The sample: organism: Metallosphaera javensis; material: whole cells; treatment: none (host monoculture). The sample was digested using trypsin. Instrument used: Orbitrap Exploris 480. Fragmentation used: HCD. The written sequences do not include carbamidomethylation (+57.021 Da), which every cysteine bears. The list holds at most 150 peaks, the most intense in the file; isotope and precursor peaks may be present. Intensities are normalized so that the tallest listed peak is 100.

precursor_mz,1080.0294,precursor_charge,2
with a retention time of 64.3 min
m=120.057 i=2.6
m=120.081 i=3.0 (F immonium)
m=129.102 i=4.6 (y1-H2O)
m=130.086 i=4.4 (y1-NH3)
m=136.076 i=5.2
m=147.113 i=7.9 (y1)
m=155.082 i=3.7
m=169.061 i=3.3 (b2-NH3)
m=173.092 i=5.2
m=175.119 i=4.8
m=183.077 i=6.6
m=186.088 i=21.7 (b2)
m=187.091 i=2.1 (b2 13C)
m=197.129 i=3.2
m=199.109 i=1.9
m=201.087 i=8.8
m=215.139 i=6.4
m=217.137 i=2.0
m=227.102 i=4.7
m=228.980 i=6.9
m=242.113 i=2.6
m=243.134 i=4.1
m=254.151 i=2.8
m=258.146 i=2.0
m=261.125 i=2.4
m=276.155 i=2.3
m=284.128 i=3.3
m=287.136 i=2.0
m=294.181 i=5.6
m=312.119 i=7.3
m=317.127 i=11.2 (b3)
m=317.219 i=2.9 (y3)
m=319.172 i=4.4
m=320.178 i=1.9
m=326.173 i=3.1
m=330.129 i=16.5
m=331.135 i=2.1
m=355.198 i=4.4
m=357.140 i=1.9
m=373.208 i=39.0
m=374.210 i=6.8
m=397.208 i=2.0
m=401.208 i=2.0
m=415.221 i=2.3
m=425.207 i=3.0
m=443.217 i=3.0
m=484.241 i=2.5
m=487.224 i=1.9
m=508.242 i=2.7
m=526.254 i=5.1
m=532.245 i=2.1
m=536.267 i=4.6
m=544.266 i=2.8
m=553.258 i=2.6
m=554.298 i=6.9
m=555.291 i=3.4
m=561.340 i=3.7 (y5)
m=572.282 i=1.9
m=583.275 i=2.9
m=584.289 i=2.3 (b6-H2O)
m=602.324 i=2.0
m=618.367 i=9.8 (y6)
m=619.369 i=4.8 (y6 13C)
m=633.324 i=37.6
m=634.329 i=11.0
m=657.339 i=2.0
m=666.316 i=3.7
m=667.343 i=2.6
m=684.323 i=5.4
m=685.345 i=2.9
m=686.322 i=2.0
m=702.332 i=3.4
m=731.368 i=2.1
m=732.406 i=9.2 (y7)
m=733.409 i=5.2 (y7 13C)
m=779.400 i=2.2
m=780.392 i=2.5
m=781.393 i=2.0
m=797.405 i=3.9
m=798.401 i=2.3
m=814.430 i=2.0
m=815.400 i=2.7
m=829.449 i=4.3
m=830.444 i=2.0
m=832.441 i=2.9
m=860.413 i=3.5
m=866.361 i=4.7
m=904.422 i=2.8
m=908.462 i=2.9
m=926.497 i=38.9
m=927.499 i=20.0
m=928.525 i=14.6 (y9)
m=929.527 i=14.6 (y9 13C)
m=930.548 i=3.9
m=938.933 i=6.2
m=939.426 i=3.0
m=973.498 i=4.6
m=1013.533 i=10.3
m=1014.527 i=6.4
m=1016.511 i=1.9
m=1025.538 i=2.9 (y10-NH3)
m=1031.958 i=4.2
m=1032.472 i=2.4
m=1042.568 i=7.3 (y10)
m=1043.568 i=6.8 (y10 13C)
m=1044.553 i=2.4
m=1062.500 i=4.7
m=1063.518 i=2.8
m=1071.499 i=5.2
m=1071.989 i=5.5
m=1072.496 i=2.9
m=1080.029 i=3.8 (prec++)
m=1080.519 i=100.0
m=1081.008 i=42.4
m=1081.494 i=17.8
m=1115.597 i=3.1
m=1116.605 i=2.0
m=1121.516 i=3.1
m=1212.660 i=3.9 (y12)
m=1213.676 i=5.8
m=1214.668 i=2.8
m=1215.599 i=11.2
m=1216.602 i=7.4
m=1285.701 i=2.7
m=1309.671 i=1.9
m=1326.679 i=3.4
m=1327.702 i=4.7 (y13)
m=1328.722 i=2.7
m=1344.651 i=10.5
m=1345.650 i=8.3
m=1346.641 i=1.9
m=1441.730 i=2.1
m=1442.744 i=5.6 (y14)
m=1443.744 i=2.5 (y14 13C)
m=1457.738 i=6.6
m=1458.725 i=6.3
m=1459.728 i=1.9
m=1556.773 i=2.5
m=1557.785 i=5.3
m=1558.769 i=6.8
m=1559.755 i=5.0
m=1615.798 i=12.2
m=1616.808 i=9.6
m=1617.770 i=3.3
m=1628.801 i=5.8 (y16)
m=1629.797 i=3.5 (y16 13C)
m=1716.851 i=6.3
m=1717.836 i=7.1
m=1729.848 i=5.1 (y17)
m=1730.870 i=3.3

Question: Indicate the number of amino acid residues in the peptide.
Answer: It contains 21 residues.

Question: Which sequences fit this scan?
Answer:
- GQMLTADDN[Deamidated]GINPVNGPFGIK | 0.95

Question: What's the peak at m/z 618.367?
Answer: That's y6 at m/z 618.367, in other words the last 6 residues (GPFGIK), charge 1+.